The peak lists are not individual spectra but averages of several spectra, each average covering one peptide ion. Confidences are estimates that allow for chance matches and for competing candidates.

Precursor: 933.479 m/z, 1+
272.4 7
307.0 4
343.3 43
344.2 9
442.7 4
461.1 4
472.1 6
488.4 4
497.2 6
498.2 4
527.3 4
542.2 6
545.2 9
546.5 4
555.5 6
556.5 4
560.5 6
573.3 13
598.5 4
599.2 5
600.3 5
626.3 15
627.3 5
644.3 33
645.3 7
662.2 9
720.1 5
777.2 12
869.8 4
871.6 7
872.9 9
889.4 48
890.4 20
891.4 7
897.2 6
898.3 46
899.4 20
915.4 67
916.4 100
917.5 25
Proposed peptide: GVGFTEAPR, secure, 99%
Modifications: none
What each peak is:
343.3  y3+ or b4-H2O+
573.3  y5+ or b6-H2O+
644.3  b7-H2O+
645.3  b7-H2O+ iso1
662.2  b7+
777.2  y7+
915.4  precursor-H2O+
916.4  precursor-NH3+

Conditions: Species sampled: Escherichia coli. Fragmentation technique: CID. Fragments were measured at unit resolution, so match them within 0.5 m/z.